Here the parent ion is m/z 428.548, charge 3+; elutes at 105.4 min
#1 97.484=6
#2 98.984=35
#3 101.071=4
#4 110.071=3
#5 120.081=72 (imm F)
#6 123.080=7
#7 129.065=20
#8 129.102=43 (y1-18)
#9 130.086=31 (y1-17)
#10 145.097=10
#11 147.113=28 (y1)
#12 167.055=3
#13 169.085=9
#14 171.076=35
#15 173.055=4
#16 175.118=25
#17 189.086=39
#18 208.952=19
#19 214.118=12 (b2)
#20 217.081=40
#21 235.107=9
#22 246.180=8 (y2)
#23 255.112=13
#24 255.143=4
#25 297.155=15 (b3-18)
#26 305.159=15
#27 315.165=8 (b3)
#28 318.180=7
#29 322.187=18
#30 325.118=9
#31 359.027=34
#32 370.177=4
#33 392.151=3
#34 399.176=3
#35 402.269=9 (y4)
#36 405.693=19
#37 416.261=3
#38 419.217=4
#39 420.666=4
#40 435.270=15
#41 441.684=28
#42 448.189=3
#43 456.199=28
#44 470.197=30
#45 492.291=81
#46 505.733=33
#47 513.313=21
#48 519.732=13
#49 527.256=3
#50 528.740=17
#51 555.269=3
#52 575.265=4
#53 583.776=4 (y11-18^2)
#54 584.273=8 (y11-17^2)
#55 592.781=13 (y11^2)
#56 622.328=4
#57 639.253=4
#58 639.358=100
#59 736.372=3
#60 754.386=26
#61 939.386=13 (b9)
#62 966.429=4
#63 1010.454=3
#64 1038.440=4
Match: VNTIPGFDGVVK, carrying a calcium ion in place of two protons (+37.947 Da) at an undetermined site
ID confidence: good
Source protein: Propionyl-CoA carboxylase alpha chain, mitochondrial (Pcca, Q91ZA3)
Observed mass: 1282.622 Da

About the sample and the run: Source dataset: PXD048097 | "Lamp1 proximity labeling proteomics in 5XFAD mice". The sample is from Mus musculus. Proteins were subjected to digestion with trypsin. The spectra come from Q Exactive, and fragmentation was by HCD.